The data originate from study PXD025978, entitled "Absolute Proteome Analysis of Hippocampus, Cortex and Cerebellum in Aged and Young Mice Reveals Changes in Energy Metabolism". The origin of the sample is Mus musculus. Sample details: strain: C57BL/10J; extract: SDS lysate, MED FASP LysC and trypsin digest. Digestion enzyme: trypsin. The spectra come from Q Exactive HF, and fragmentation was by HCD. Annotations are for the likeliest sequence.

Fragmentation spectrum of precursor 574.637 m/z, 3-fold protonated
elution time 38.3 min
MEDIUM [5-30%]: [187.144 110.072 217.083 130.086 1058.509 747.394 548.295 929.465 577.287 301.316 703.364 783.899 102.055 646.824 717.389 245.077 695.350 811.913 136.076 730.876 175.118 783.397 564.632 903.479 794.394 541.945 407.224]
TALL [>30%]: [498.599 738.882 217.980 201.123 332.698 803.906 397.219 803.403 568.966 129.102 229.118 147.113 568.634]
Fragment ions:
  175.118 y1
  332.698 y5 2+
  397.219 y6 2+
  577.287 y10 2+
  747.394 y13 2+
  498.599 y13 3+
  811.913 y14 2+
  229.118 b2
  929.465 b9
  1058.509 b10
  730.876 b13 2+
  548.295 y4-NH3
  646.824 y11-NH3 2+
  703.364 y12-NH3 2+
  738.882 y13-NH3 2+
  803.403 y14-NH3 2+
  783.397 b8-NH3
  201.123 a2
  568.634 parent-H2O 3+
  217.083 int SE
  102.055 E immonium
  568.966 parent-H2O 3+ iso1
  803.906 y14-NH3 2+ iso1
Putative peptide: VEAIRSGSEEVFRSR [confident, 99%]
Modifications: none
Calculated monoisotopic mass: 1720.8856 Da
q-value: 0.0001
Organism: Mus musculus
Observed mass: 1720.889 Da